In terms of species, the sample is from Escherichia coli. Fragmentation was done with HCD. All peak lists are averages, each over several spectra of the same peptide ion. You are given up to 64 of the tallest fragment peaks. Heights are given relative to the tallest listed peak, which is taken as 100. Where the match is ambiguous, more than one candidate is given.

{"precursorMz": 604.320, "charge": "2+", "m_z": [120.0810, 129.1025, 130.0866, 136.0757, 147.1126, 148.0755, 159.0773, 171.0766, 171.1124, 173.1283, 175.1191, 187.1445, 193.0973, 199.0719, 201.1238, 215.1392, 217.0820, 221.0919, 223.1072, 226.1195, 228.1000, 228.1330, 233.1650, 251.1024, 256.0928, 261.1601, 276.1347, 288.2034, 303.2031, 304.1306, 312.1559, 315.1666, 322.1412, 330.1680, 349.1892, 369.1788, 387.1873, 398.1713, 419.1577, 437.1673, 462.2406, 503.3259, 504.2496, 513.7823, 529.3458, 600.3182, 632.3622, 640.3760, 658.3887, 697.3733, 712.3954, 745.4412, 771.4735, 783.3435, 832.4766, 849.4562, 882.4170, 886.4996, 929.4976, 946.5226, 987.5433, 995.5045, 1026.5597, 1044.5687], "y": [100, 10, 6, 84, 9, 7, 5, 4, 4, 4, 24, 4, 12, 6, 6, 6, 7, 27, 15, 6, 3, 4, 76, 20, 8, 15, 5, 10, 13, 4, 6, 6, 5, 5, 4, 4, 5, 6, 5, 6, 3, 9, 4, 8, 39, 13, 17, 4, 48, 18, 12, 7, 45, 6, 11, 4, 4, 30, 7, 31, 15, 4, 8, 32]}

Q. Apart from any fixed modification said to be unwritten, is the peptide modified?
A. No, none to report.

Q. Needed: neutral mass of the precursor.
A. The calculation (m/z − 1.00728) × 2 returns 1206.625 Da.

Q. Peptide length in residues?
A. Residue count: 10.

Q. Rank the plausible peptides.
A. YGTDLELQLR
Est. probability: 99%

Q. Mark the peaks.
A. imm(Y) (136.0757) | internal GT (159.0773) | y1 (175.1191) | a2 (193.0973) | internal TD-H2O (199.0719) | internal TD (217.0820) | b2 (221.0919) | y2 (288.2034) | b3-H2O (304.1306) | internal TDL-H2O (312.1559) | b3 (322.1412) | internal TDL (330.1680) | internal GTDL (387.1873) | b4-H2O (419.1577) | b4 (437.1673) | y9-H2O(2+) (513.7823) | y4 (529.3458) | y5-H2O (640.3760) | y5 (658.3887) | y6 (771.4735) | y7 (886.4996) | y8 (987.5433) | y9-H2O (1026.5597) | y9 (1044.5687)

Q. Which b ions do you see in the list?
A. b2, b3 and b4.